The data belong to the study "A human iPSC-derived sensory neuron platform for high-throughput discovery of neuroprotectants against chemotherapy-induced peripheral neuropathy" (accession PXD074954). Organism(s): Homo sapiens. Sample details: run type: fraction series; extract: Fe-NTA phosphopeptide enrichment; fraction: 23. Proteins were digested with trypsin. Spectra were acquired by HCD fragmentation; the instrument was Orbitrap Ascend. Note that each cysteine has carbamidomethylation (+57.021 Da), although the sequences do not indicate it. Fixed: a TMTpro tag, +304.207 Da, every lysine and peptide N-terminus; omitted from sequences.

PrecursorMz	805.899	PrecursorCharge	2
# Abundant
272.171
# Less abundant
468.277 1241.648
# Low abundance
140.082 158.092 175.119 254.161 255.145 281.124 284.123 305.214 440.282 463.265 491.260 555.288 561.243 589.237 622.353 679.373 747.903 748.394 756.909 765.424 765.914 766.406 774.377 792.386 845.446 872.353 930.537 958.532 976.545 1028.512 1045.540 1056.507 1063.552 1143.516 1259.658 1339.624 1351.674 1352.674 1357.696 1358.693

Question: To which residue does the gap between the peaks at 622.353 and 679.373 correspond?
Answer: Measured gap 57.020 versus residue mass 57.021: a match to glycine (G).

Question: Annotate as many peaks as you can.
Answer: 158.092: y1-NH3, 175.119: y1, 254.161: y2-H2O, 255.145: y2-NH3, 272.171: y2, 284.123: int(PAD), 305.214: cleaved tag, 440.282: a1, 468.277: b1, 555.288: y5, 589.237: int(PGGS[Phospho]PI), 622.353: b3, 679.373: b4, 748.394: b5-H3PO4, 756.909: prec-H3PO4(2+), 765.424: y7, 845.446: b6-H3PO4, 958.532: b7-H3PO4, 1028.512: a7, 1045.540: y11-H3PO4, 1056.507: b7, 1143.516: y11, 1241.648: b10-H3PO4, 1339.624: b10

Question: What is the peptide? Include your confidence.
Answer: YPGGS[Phospho]PIPADPR
Confidence: secure, 99%

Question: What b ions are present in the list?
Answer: b1, b3, b4, b7 and b10.

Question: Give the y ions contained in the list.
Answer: y1, y2, y5, y7 and y11.

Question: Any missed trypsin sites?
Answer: Missed cleavages: none.

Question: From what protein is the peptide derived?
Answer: Uncharacterized protein KIAA1671 (KIAA1671, Q9BY89), residues 1308 to 1319.